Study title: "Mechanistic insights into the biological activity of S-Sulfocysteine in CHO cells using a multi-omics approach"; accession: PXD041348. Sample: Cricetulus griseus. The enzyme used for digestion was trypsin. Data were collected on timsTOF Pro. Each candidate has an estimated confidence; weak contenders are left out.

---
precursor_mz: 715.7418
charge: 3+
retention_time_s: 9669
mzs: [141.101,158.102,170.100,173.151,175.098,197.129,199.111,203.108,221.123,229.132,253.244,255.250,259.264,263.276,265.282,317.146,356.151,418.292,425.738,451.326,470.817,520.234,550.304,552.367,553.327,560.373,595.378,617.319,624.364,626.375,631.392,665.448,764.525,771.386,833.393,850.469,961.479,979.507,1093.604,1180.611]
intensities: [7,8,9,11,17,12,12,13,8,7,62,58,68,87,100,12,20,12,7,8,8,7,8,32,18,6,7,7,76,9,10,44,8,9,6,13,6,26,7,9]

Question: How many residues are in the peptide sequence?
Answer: 14 amino acid residues.

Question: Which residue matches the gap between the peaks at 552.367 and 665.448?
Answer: They sit 113.081 apart, and that matches leucine or isoleucine (L/I) (residue mass 113.084).

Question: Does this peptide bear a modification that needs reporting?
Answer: Yes. To report: a TMTpro tag on the N-terminus and a TMTpro tag on K14.

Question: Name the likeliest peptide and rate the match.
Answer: [TMTpro]-TFAPEEISAMVLTK[TMTpro] (prob. 99%)

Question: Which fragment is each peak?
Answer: {"y(1)": 451.326, "y(2)": 552.367, "b(2)": 553.327, "b(3)": 624.364, "y(3)": 665.448, "y(4)": 764.525, "b(5)": 850.469, "b(6)-18": 961.479, "b(6)": 979.507}